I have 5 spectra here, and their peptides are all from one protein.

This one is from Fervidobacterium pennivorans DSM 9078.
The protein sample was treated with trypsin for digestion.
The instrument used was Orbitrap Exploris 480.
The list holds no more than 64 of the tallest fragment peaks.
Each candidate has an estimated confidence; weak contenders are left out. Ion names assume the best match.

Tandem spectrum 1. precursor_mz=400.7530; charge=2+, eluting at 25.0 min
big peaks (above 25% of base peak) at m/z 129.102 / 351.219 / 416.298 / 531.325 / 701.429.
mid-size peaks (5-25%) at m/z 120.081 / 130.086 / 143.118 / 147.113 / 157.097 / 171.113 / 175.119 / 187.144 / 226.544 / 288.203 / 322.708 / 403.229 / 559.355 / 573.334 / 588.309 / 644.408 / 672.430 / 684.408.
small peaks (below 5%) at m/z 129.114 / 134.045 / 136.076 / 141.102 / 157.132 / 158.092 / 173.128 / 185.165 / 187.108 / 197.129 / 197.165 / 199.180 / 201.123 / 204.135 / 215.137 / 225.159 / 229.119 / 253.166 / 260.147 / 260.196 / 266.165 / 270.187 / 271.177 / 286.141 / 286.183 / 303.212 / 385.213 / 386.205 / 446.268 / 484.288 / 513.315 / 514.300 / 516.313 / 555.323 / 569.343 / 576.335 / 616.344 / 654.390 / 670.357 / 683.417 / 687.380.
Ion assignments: a2 at 129.102, Imm-R at 129.114, y1-NH3 at 130.086, int. GI-CO at 143.118, y1 at 147.113, b2 at 157.097, int. GI at 171.113, int. ID-CO at 201.123, int. ID at 229.119, y4^2+ at 266.165, int. GID at 286.141, y2-NH3 at 286.183, y2 at 303.212, y5^2+ at 322.708, y6^2+ at 351.219, y3 at 416.298, y4-H2O at 513.315, y4-NH3 at 514.300, y4 at 531.325, y5 at 644.408, b6 at 654.390, y6-H2O at 683.417, y6-NH3 at 684.408, y6 at 701.429
Sequence: VGIDLRK
How sure: near certain

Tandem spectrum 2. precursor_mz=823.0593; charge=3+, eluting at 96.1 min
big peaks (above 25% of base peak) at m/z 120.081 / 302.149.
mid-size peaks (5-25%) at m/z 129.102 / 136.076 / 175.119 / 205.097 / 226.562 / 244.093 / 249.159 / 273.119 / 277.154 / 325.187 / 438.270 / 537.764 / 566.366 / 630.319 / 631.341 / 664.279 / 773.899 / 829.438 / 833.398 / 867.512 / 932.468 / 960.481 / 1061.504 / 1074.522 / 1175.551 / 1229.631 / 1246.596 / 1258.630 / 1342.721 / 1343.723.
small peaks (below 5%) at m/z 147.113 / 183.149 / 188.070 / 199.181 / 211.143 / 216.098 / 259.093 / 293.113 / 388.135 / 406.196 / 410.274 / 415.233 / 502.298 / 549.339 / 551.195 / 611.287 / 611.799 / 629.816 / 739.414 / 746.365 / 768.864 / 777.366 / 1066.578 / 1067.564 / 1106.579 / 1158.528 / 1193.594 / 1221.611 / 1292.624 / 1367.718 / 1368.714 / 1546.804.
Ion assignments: Imm-F at 120.081, y1 at 175.119, y2-NH3 at 273.119, y4 at 502.298, b9^2+ at 537.764, y5 at 631.341, y6 at 746.365, b7 at 829.438, y7 at 833.398, y8 at 932.468, b8 at 960.481, y9 at 1061.504, b9 at 1074.522, y10-NH3 at 1158.528, y10 at 1175.551, y11 at 1246.596, b11 at 1292.624
Sequence: FPRPISMMNFANEVSDEIVDR
How sure: near certain
Looks chimeric with: LYEEEIKPLNLPW, charge 2, m/z 822.44; its peaks: y1 at 205.097, b2 at 277.154, y2 at 302.149, b3 at 406.196, y3 at 415.233, b5 at 664.279, y6 at 739.414, b6 at 777.366, y7 at 867.512, b11 at 1342.721, y11 at 1367.718

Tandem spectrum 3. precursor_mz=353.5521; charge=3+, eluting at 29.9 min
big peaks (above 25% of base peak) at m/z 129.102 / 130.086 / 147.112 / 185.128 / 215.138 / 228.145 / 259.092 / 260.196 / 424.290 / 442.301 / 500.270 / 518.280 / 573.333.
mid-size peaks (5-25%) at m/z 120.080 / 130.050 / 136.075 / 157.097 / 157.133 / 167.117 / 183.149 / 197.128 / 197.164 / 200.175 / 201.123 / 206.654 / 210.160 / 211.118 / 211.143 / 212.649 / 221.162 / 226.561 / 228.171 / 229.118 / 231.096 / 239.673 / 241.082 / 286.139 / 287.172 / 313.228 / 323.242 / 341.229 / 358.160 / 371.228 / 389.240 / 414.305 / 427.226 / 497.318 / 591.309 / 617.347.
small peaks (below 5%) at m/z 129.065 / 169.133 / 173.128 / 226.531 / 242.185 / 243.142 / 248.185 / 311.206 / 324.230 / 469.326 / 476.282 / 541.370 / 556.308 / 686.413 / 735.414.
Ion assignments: y1-H2O at 129.102, y1-NH3 at 130.086, y1 at 147.112, a2 at 200.175, b2-H2O at 210.160, b2-NH3 at 211.143, b4-H2O^2+ at 212.649, b2 at 228.171, y2-H2O at 242.185, y2 at 260.196, b3-H2O at 323.242, b3-NH3 at 324.230, int. VEE at 358.160, y3-H2O at 371.228, y3 at 389.240, a4 at 414.305, b4-H2O at 424.290, b4 at 442.301, y4-H2O at 500.270, y4 at 518.280, b5 at 541.370, y5 at 617.347
Sequence: KVLTVEEIK
How sure: near certain

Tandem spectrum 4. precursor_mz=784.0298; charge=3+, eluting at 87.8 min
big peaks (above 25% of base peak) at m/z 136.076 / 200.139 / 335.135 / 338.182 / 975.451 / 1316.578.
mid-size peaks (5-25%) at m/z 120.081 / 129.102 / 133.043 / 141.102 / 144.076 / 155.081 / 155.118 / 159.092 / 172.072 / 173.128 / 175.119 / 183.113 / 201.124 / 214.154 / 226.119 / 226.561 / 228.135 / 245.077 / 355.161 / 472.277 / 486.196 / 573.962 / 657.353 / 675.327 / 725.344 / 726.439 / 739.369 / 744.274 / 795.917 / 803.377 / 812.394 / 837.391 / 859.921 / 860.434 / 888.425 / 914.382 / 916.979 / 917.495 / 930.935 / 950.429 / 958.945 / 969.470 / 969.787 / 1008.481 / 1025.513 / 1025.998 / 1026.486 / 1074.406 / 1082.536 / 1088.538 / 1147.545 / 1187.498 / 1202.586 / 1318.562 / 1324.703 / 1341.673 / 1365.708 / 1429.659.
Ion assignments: Imm-Y at 136.076, a2 at 144.076, Imm-W at 159.092, b2 at 172.072, y1 at 175.119, b3 at 335.135, y5 at 675.327, y6 at 812.394, y13^2+ at 837.391, y15-NH3^2+ at 950.429, y15^2+ at 958.945, y7 at 975.451, y16^2+ at 1008.481, y8 at 1088.538, y9 at 1202.586
Sequence: NGYVGWDELNNIYHEELER
How sure: near certain

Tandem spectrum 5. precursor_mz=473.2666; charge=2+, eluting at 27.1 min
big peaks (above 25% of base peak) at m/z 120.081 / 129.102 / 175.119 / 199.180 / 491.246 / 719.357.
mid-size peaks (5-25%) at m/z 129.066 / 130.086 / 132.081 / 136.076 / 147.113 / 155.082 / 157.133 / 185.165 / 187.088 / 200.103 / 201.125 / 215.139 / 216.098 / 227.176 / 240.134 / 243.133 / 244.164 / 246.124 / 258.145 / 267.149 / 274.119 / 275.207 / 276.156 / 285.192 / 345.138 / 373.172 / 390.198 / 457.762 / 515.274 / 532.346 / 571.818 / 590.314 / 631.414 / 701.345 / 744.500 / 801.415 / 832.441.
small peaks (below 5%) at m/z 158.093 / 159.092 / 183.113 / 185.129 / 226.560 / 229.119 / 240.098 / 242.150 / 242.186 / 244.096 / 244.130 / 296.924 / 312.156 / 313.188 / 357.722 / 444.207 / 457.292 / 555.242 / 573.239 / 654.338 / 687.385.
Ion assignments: y1-H2O at 129.102, y1-NH3 at 130.086, y1 at 147.113, int. VT-H2O at 183.113, a2 at 199.180, int. VT at 201.125, int. IE-CO at 215.139, int. TN at 216.098, b2 at 227.176, int. EV at 229.119, int. IE at 243.133, y4^2+ at 246.124, y2-H2O at 258.145, y2 at 276.156, int. TNE at 345.138, y3-NH3 at 373.172, y3 at 390.198, int. EVTN at 444.207, y4 at 491.246, y5 at 590.314, y6-H2O at 701.345, y6 at 719.357, y7 at 832.441
Sequence: LIEVTNEK
How sure: near certain

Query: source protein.
Oligoendopeptidase F (Ferpe_1520, H9UDJ5).

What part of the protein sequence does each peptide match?
KVLTVEEIK (175-183), FPRPISMMNFANEVSDEIVDR (232-252), LIEVTNEK (253-260), NGYVGWDELNNIYHEELER (454-472), VGIDLRK (548-554).

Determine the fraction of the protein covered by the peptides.
Covered: 64 of 578 residues = 11%.